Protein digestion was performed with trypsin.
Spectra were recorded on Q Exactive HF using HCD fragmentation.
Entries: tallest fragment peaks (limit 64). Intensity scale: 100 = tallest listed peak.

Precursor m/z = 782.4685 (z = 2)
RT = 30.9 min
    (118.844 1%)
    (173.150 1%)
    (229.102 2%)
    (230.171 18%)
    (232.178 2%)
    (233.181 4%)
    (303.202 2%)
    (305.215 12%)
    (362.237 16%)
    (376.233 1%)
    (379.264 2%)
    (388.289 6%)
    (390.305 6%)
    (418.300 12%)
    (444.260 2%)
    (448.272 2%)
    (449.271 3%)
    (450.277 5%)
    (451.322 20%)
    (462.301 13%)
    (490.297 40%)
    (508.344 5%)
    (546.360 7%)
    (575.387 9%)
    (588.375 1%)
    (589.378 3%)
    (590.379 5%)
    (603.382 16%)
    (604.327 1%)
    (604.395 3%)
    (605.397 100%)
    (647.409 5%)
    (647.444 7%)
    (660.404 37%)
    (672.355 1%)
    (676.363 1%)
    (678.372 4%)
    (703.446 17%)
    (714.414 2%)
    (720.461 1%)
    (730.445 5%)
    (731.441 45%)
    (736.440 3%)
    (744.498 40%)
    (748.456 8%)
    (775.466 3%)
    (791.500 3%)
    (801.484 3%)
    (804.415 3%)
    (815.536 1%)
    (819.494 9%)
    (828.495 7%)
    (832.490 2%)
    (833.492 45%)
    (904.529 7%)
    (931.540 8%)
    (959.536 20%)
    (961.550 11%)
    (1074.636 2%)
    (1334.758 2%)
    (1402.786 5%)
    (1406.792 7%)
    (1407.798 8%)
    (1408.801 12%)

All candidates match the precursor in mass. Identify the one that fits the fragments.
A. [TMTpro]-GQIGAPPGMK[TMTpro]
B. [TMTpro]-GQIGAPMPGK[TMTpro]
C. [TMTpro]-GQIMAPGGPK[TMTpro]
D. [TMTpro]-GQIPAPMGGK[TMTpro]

The peptide is [TMTpro]-GQIGAPMPGK[TMTpro] (B). A count of matched b and y ions gives 12 for A, 15 for B, 8 for C and 7 for D.

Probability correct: 99%
Identified fragments: y3 = 605.40; b5 = 731.44; y5 = 833.49; b2 = 490.30; b4 = 660.40; b7 = 959.54; y1 = 451.32; a5 = 703.45; b3 = 603.38; b1 = 362.24; a2 = 462.30; whole tag = 305.22; y7 = 961.55; a3 = 575.39; a7 = 931.54; b6 = 828.50; y6 = 904.53; y2 = 508.34; y4 = 736.44; y8 = 1074.64; b5-NH3 = 714.41; internal PM = 229.10; y3-NH3 = 588.38
Probable second peptide in the scan: [TMTpro]-IQTTAPPVK[TMTpro], 2+, precursor 782.00. Ions: b2 = 546.36; b3 = 647.41; y3 = 647.44; y4 = 744.50; b4 = 748.46; y5 = 815.54; b5 = 819.49